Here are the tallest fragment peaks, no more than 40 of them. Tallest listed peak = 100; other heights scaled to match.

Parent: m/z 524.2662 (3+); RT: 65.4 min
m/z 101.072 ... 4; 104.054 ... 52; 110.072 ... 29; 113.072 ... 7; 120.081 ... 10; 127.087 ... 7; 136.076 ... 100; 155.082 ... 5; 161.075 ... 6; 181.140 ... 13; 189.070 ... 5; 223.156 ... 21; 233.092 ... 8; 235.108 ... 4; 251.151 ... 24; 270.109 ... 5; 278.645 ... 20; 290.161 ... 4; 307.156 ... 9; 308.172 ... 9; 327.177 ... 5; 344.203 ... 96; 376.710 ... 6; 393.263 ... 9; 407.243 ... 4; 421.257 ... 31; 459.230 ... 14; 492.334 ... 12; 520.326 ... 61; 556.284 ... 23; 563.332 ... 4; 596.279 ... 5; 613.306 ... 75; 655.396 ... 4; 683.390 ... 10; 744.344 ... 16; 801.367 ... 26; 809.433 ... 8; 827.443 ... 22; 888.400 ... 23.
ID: HIGLVYSGMGPDYR[Label:13C(6)]
How sure: 0.99
Alternatives: -
Modifications: a heavy SILAC label on R14
Chemical formula: C64[13C]6H105N19O20S
Theoretical neutral mass: 1569.7705 Da
Cleavages seen: 12 of 13
From protein: Proteasome subunit alpha type-2 (PSMA2, P25787)
Species: Homo sapiens
Observed mass: 1569.777 Da
Annotated peaks: 181.140 y1 | 344.203 y2 | 459.230 y3 | 556.284 y4 | 278.645 y4++ | 613.306 y5 | 307.156 y5++ | 744.344 y6 | 801.367 y7 | 888.400 y8 | 251.151 b2 | 308.172 b3 | 421.257 b4 | 520.326 b5 | 683.390 b6 | 827.443 b8 | 327.177 y2-NH3 | 596.279 y5-NH3 | 290.161 b3-H2O | 376.710 b7-H2O++ | 809.433 b8-H2O | 223.156 a2 | 393.263 a4 | 492.334 a5 | 655.396 a6 | 127.087 internal GP-CO | 155.082 internal GP | 161.075 internal GM-CO | 189.070 internal GM | 270.109 internal GPD | 104.054 imm(M) | 110.072 imm(H) | 136.076 imm(Y)

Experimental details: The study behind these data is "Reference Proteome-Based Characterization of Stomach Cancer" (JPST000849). Organism(s): Homo sapiens. Sample conditions: strain: SNU-16; material: cells; health: stomach cancer; fraction: fraction 6. Digestion was done with trypsin. Instrument: Q Exactive (fragmentation by HCD).